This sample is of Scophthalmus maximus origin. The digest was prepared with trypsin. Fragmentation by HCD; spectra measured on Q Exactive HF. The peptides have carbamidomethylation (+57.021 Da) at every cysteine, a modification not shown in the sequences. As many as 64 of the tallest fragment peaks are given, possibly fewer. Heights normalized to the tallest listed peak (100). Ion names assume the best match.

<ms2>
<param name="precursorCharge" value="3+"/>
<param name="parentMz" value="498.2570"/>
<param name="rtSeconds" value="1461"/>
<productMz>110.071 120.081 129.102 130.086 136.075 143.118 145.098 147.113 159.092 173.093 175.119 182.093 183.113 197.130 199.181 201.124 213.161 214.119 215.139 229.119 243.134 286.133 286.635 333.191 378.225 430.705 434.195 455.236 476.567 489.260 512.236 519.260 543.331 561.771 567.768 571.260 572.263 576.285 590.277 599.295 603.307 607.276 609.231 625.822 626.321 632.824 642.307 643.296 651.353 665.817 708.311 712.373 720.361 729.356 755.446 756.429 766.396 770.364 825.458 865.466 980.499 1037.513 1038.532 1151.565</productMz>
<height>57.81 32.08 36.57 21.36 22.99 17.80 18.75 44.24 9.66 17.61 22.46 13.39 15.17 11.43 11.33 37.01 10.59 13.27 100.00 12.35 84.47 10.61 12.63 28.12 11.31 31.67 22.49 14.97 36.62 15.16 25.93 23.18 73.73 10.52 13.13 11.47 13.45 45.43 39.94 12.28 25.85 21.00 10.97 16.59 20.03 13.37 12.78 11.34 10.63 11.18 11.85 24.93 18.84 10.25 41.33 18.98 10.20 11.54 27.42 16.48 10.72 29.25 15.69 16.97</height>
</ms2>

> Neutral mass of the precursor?
Evaluating 3 × (m/z − 1.00728) gives 1491.749 Da.

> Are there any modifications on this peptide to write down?
Nope.

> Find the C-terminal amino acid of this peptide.
Lysine, symbol K.

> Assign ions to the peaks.
y1 at 147.113, y2 at 333.191, y4 at 543.331, y7 at 865.466, y8 at 980.499, y9 at 1037.513, y9^2 at 519.260, y10 at 1151.565, y10^2 at 576.285, y11^2 at 625.822, b2 at 243.134, y1-H2O at 129.102, y1-NH3 at 130.086, y10-NH3^2 at 567.768, a2 at 215.139, imm. H at 110.071, imm. W at 159.092, y11^2 13C at 626.321

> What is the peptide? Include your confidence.
IEVNGDNAHPLWK [very high]

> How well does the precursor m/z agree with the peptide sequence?
Compared with the calculated m/z (498.2563), the error amounts to +1.4 ppm.

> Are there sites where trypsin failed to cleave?
No missed sites.